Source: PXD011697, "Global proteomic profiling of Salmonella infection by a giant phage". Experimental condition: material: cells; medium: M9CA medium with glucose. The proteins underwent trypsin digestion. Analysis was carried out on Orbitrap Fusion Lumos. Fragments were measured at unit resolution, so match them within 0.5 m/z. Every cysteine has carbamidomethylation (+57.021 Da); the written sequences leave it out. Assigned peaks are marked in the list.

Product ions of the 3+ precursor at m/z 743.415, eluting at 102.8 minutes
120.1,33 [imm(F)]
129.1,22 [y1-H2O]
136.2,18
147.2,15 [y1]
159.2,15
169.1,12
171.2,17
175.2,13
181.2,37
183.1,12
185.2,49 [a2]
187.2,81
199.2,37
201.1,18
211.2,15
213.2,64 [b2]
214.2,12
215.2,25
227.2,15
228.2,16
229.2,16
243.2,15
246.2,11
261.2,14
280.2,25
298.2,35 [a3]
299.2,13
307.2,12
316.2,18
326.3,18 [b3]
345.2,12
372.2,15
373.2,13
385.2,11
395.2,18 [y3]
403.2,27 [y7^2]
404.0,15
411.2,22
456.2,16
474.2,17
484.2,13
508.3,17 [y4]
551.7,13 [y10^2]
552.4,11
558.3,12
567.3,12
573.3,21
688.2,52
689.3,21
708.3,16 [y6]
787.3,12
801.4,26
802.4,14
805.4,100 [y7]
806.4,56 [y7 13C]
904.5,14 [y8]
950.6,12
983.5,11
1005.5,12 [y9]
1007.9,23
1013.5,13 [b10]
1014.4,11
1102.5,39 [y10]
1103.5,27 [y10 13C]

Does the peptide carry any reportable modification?
Negative.

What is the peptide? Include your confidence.
VLLPMSSAVDIPTVPAELFTK
Certainty: confident, 99%